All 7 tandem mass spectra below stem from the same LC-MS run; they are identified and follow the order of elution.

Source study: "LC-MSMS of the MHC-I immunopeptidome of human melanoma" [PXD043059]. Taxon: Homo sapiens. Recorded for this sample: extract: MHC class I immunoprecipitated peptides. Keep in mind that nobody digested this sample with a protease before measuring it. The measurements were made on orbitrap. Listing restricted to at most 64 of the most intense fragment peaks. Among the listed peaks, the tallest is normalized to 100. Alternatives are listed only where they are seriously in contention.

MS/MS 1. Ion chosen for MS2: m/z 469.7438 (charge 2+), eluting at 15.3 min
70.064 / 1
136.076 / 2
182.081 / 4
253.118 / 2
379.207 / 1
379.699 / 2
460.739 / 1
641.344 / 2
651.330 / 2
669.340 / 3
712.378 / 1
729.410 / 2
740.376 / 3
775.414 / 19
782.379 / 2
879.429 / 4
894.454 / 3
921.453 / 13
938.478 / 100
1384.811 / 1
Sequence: RAGRSGTAY
Confidence: probable
Chemical formula: C38H63N15O13
Calculated monoisotopic mass: 937.4730 Da
Organism: Homo sapiens
Identified fragments:
136.076,immonium Y
182.081,y1
253.118,y2
379.207,b8^2+
460.739,prec-18^2+
669.340,b7-17
740.376,b8-17
782.379,y8
938.478,prec

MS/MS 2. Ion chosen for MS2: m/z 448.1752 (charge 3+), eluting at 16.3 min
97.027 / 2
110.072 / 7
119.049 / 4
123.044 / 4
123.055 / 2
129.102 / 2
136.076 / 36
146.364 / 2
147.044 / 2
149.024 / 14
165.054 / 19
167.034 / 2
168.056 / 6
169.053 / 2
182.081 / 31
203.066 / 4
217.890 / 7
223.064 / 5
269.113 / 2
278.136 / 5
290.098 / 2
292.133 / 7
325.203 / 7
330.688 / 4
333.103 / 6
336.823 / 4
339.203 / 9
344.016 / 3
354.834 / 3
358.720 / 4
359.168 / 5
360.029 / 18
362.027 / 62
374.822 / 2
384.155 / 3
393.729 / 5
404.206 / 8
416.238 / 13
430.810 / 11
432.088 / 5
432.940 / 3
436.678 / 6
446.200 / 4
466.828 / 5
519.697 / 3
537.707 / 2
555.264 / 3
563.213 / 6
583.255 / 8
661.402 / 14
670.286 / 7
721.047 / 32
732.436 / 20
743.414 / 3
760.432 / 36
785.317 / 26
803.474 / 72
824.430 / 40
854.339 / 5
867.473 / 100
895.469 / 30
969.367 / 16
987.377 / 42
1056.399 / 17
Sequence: RSDSHSDSDSSY
Confidence: secure
Chemical formula: C51H75N17O26
Calculated monoisotopic mass: 1341.5069 Da
Organism: Homo sapiens
Identified fragments:
110.072,immonium H
136.076,immonium Y
182.081,y1
269.113,y2
290.098,SDS internal
292.133,b5^2+
359.168,b3
384.155,b7-18^2+
436.678,b8^2+
446.200,b4
537.707,b10^2+
555.264,a5
583.255,b5
670.286,b6
785.317,b7
854.339,b8-18
969.367,b9-18
987.377,b9
1056.399,b10-18

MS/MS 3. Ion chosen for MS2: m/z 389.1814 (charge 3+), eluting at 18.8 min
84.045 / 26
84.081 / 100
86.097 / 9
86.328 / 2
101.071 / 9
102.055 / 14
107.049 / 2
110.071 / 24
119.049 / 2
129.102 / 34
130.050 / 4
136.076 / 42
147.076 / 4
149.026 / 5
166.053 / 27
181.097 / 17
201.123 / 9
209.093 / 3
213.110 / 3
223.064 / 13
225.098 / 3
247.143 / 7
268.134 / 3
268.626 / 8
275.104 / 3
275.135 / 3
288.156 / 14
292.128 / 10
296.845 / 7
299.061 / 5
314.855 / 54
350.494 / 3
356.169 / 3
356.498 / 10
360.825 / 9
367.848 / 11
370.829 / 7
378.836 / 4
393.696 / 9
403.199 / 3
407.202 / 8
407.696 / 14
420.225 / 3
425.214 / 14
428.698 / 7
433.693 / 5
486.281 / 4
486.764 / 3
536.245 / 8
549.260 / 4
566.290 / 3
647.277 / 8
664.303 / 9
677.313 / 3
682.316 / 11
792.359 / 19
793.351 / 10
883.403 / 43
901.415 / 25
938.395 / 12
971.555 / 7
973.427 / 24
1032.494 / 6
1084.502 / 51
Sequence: KYQEQHSVM[+15.9949]
Confidence: secure
Chemical formula: C49H76N14O17S
Calculated monoisotopic mass: 1164.5234 Da
Organism: Homo sapiens
Identified fragments:
84.045,immonium E-18
84.081,immonium K-17
101.071,immonium Q
102.055,immonium E
110.071,immonium H
136.076,immonium Y
166.053,y1
201.123,y2-64
275.135,b4^2+
288.156,y3-64
292.128,y7^3+
367.848,prec-64^3+
403.199,b3-17
407.696,b6^2+
420.225,b3
425.214,y4-64
549.260,b4
677.313,b5
682.316,y6-64
883.403,b7-18
901.415,b7

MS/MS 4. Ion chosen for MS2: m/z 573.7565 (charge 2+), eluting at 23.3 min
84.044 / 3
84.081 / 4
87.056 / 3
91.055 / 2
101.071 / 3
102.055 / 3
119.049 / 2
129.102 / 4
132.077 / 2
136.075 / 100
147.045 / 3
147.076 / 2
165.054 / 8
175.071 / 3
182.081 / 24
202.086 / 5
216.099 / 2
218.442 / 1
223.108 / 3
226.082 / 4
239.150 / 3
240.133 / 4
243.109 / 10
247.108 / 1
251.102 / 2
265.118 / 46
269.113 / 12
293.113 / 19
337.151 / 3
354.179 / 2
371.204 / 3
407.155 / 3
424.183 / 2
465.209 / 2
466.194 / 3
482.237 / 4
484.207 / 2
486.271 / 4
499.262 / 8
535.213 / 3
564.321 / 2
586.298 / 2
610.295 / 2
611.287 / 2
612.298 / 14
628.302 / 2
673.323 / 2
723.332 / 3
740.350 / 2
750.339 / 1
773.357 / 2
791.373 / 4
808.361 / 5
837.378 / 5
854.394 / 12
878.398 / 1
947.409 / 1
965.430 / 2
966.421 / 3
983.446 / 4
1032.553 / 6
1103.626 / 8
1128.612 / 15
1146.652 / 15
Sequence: YENQKQSSY
Confidence: secure
Chemical formula: C49H71N13O19
Calculated monoisotopic mass: 1145.4989 Da
Organism: Homo sapiens
Identified fragments:
84.044,immonium E-18
84.081,immonium K-17
87.056,immonium N
101.071,immonium Q
102.055,immonium E
136.075,immonium Y
147.076,SS-28 internal
175.071,SS internal
182.081,y1
216.099,QS internal
243.109,NQ internal
251.102,y2-18
265.118,a2
269.113,y2
293.113,b2
371.204,NQK internal
407.155,b3
466.194,y4-18
484.207,y4
499.262,NQKQ internal
535.213,b4
612.298,y5
723.332,y6-17
740.350,y6
773.357,b6-18
791.373,b6
837.378,y7-17
854.394,y7
878.398,b7
965.430,b8
966.421,y8-17
983.446,y8

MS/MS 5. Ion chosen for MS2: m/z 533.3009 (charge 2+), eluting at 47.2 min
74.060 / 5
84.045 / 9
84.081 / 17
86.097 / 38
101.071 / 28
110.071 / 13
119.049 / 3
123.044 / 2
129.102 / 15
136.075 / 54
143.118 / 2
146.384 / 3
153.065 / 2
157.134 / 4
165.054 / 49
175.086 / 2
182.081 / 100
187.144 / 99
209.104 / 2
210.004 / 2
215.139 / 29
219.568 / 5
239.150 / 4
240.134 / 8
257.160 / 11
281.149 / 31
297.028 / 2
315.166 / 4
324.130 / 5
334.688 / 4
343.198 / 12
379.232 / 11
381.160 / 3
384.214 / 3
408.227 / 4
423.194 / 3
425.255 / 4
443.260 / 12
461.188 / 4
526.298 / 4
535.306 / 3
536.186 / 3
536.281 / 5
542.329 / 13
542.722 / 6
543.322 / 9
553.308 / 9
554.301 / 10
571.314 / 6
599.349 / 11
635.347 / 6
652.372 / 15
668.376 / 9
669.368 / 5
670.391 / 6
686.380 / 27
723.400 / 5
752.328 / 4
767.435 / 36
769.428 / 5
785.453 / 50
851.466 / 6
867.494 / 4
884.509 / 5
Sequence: TLQKQSVVY
Confidence: secure
Chemical formula: C48H80N12O15
Calculated monoisotopic mass: 1064.5866 Da
Organism: Homo sapiens
Identified fragments:
74.060,a1
84.045,immonium Q-17
84.081,immonium K-17
86.097,immonium L/I
101.071,immonium Q
136.075,immonium Y
182.081,y1
187.144,a2
215.139,b2
257.160,QK internal
281.149,y2
315.166,QSV internal
334.688,b6-18^2+
343.198,b3
443.260,KQSV internal
599.349,b5
668.376,b6-18
669.368,b6-17
686.380,b6
723.400,y6
767.435,b7-18
785.453,b7
851.466,y7
867.494,b8-17
884.509,b8

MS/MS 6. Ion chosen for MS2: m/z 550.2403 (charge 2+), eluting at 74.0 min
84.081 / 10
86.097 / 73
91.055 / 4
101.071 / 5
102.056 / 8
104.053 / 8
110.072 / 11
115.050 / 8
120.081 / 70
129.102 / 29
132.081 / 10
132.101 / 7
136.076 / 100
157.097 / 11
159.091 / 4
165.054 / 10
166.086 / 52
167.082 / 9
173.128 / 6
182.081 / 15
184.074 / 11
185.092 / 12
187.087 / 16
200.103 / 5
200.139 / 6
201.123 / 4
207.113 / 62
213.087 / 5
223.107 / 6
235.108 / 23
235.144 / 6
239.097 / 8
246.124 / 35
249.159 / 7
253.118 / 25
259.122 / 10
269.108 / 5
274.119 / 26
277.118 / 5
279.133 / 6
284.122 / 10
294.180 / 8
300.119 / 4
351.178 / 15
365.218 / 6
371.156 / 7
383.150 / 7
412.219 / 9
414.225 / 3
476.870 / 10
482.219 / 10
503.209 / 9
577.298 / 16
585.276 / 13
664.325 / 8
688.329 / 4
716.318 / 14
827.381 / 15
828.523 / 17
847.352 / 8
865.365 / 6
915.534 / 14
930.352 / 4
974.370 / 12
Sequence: AYVNHMMSF
Confidence: secure
Chemical formula: C49H70N12O13S2
Calculated monoisotopic mass: 1098.4627 Da
Organism: Homo sapiens
Identified fragments:
104.053,immonium M
110.072,immonium H
120.081,immonium F
136.076,immonium Y
166.086,y1
207.113,a2
235.108,b2
253.118,y2
269.108,HM internal
351.178,VNH internal
383.150,NHM internal
482.219,VNHM internal
585.276,b5
716.318,b6
847.352,b7
865.365,y7

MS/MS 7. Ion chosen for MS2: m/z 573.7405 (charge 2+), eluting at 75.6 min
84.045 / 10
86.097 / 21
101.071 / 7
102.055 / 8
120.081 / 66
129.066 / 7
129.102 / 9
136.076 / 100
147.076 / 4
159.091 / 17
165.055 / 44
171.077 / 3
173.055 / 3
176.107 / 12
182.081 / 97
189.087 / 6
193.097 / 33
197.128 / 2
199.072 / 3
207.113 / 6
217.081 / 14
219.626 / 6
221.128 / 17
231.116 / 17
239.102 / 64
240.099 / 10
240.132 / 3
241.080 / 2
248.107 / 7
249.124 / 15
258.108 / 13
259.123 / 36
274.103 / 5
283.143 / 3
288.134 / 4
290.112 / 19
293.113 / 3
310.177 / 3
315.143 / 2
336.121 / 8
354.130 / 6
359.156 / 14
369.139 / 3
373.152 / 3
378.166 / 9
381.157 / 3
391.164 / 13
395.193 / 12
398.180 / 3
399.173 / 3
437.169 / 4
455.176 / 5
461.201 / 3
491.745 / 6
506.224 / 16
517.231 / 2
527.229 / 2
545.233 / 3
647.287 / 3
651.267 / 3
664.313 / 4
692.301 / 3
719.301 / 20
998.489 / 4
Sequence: FTEQWTDGY
Confidence: secure
Chemical formula: C53H67N11O18
Calculated monoisotopic mass: 1145.4666 Da
Organism: Homo sapiens
Identified fragments:
84.045,immonium E-18
101.071,immonium Q
102.055,immonium E
120.081,immonium F
136.076,immonium Y
159.091,immonium W
173.055,DG internal
182.081,y1
189.087,TD-28 internal
199.072,TD-18 internal
217.081,TD internal
221.128,a2
239.102,y2
240.099,EQ-18 internal
249.124,b2
258.108,EQ internal
274.103,TDG internal
288.134,WT internal
315.143,QW internal
336.121,y3-18
354.130,y3
359.156,TEQ internal
378.166,b3
437.169,y4-18
455.176,y4
506.224,b4
545.233,TEQW internal
664.313,a5
692.301,b5